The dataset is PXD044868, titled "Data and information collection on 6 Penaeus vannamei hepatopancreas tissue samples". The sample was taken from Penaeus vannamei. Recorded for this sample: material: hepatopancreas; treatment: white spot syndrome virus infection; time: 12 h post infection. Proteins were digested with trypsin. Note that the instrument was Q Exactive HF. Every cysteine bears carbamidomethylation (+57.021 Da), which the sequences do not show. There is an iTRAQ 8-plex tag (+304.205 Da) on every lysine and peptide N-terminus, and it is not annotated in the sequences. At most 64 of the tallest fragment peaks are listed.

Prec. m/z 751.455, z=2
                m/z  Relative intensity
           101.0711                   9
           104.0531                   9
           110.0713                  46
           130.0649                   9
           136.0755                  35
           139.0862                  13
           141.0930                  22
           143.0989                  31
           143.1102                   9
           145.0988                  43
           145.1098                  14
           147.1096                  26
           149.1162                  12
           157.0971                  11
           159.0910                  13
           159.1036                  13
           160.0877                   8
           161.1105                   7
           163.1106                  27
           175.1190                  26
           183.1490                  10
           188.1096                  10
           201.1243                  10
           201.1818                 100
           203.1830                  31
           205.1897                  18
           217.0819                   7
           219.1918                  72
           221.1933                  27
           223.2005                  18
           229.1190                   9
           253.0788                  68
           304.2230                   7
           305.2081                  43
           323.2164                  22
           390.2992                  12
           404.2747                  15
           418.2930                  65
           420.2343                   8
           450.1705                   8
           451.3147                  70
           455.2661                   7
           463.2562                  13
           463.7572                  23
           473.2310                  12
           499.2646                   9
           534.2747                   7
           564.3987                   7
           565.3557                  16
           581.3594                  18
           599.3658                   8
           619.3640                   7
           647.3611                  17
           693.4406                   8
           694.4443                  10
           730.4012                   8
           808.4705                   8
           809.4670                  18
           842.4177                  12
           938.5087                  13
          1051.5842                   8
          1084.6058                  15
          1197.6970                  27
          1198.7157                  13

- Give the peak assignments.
    451.3147 y1
  564.3987 y2
  693.4406 y3
  808.4705 y4
  1084.6058 y6
  418.2930 b1
  581.3594 b2
  694.4443 b3
  809.4670 b4
  938.5087 b5
  1051.5842 b6
  390.2992 a1
  136.0755 immonium Y
  305.2081 cleaved tag

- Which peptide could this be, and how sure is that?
  1. LYLDEIK: 99%

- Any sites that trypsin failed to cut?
  None.